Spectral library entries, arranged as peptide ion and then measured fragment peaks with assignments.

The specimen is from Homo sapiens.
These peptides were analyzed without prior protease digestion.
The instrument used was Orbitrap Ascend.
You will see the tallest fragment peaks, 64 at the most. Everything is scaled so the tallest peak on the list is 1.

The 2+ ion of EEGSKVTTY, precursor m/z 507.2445
110.0715 | 0.08
119.0491 | 0.07
123.0441 | 0.07
129.1024 | 0.23
136.0758 | 0.66 = imm(Y)
147.0441 | 0.10
165.0549 | 0.53
167.0816 | 0.06
182.0815 | 1.00 = y1+
185.1652 | 0.11
195.0770 | 0.13
213.0871 | 0.11
231.0983 | 0.23 = a2+
241.0821 | 0.25 = b2-H2O+
259.0927 | 0.08 = b2+
265.1191 | 0.09 = y2-H2O+
269.1132 | 0.11
273.1565 | 0.04 = internal GSK
283.1292 | 0.32 = y2+
320.1247 | 0.06
367.1250 | 0.05
372.2247 | 0.16 = internal GSKV
375.6931 | 0.05
379.2386 | 0.08
455.2612 | 0.05
467.2202 | 0.05
473.2743 | 0.06
485.1808 | 0.05
489.6841 | 0.05
513.2301 | 0.07 = b5-H2O+
554.2041 | 0.06
556.3096 | 0.08
567.2900 | 0.05
574.3204 | 0.12
578.2570 | 0.07
594.2903 | 0.19
596.2692 | 0.07
611.3402 | 0.07 = y5+
612.2982 | 0.24 = b6-H2O+
623.2253 | 0.06
641.2366 | 0.10
659.2422 | 0.05
677.3254 | 0.07
685.3530 | 0.07
695.3370 | 0.41
710.2557 | 0.07
713.3467 | 0.32 = b7-H2O+
728.2689 | 0.10
746.2811 | 0.06
752.3624 | 0.05
755.3943 | 0.61 = y7+
778.3762 | 0.32
782.3311 | 0.05
787.4157 | 0.09
796.3851 | 0.62
797.2939 | 0.06
800.4286 | 0.41
814.3974 | 0.26 = b8-H2O+
815.2990 | 0.16
833.3105 | 0.11
848.5099 | 0.06
884.4391 | 0.05 = y8+
959.4486 | 0.34
1013.5922 | 0.44
ID confidence: 0.99

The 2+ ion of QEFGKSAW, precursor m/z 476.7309
110.0714 | 0.08
120.0220 | 0.04
120.0808 | 0.46 = imm(F)
129.1023 | 0.23
131.0814 | 0.08
133.0859 | 0.22
136.0758 | 0.18
143.1179 | 0.05
147.0443 | 0.05
157.1339 | 0.04
159.0920 | 0.15 = imm(W)
165.0550 | 0.09
173.0925 | 0.06
173.1293 | 0.07
177.1124 | 0.06
182.0810 | 0.13
184.0738 | 0.05
186.1238 | 0.06
188.0709 | 0.64
195.0765 | 0.07
201.0873 | 0.06
201.1237 | 0.07
205.0869 | 0.04
205.0974 | 0.19 = y1+
212.1034 | 0.10
213.0874 | 0.09
229.1195 | 0.04
240.0985 | 0.11 = b2-H2O+
241.0828 | 0.12 = b2-NH3+
258.1082 | 0.07 = b2+
267.1356 | 0.04
269.1604 | 0.07
276.1348 | 0.07 = y2+
321.1557 | 0.05
348.6800 | 0.04
356.6732 | 0.04
365.6796 | 0.08 = b7-H2O++
374.6858 | 0.06 = b7++
458.7222 | 0.06
459.2195 | 0.16
459.2809 | 0.27
467.2997 | 0.05
473.2530 | 0.04 = y4-H2O+
483.2032 | 0.04
491.2634 | 0.13 = y4+
522.3050 | 0.06
548.2830 | 0.26 = y5+
559.2759 | 0.04
573.2890 | 0.05
609.3369 | 0.12
622.2932 | 0.07
631.3569 | 0.05
671.4094 | 0.14
673.4169 | 0.04
692.3801 | 0.05
695.3530 | 0.32 = y6+
708.4554 | 0.05
713.3304 | 0.09
730.3526 | 0.05 = b7-H2O+
731.3418 | 0.06 = b7-NH3+
770.4787 | 0.06
793.4597 | 0.06
934.4441 | 1.00
1045.6080 | 0.13
ID confidence: 0.99